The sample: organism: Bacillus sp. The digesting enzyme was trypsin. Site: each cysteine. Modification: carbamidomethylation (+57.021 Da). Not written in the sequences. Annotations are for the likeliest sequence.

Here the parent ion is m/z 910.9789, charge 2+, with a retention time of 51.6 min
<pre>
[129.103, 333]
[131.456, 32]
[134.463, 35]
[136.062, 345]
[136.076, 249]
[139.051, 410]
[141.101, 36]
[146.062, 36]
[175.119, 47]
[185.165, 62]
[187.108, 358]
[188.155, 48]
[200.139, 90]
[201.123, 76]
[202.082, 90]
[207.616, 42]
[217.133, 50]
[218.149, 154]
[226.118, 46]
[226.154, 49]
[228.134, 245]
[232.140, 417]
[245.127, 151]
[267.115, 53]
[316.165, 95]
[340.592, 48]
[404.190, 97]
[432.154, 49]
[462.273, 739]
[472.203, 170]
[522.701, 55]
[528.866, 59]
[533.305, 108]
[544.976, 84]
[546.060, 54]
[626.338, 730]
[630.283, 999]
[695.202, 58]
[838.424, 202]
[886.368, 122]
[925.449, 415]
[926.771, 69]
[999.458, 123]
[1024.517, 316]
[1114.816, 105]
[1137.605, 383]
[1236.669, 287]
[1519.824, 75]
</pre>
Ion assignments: y6 at 626.338, y9 at 925.449, y11 at 1137.605, y10 at 1024.517, y12 at 1236.669, b2 at 228.134, y8 at 838.424, b4 at 472.203, a2 at 200.139, y1 at 175.119
Possible identities:
#1 NLEDIVIVSPDHGGVTR - confident, 99%
Chemical formula: C78H129N23O27; Precursor error: +0.2 ppm; Matched intensity: 32%; Bond coverage: 9 of 16; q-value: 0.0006; Residues the ladder does not order: N1-L2, E3-D4, P10-D11, H12-T16